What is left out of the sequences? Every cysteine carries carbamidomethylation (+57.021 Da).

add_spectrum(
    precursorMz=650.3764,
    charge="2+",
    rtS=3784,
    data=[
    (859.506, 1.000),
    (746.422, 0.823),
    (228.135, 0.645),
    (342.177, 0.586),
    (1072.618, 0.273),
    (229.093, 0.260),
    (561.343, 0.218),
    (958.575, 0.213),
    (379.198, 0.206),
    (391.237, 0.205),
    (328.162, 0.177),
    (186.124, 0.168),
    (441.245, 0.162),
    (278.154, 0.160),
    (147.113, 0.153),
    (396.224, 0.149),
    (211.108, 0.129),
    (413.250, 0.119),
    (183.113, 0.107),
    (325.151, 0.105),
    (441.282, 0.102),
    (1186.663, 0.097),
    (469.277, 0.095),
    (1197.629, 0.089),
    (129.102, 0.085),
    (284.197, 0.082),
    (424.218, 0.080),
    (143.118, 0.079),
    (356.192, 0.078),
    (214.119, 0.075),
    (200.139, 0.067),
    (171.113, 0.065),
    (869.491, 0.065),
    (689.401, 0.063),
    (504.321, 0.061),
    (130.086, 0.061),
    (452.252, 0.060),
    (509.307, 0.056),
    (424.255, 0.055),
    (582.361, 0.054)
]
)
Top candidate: INNVLGQGLLMK, 99%
Modifications: none | Monoisotopic mass: 1298.7380 Da | Error: +0.2 ppm | Share of listed intensity explained: 86% | Bond coverage: 11 of 11 | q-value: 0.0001 | Taxon: Dehalobacter restrictus | Measured neutral mass: 1298.738 Da
Fragment assignments: y1-H2O 129.102, y1-NH3 130.086, int(LG-CO) 143.118, y1 147.113, int(LG) 171.113, int(NV-CO) 186.124, a2 200.139, b2-NH3 211.108, int(NV) 214.119, b2 228.135, int(NN) 229.093, y2 278.154, int(GLL) 284.197, b3-NH3 325.151, int(NNV) 328.162, b3 342.177, int(LGQG) 356.192, y3 391.237, a4 413.250, b4-NH3 424.218, b4 441.245, y4 504.321, y5 561.343, y6 689.401, y7 746.422, y8 859.506, y9 958.575, y10 1072.618, y11 1186.663

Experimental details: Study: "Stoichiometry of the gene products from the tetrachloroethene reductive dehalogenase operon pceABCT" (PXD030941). Organism(s): Dehalobacter restrictus. Proteins were proteolysed with trypsin. The instrument was Orbitrap Exploris 480, and the fragmentation method was HCD.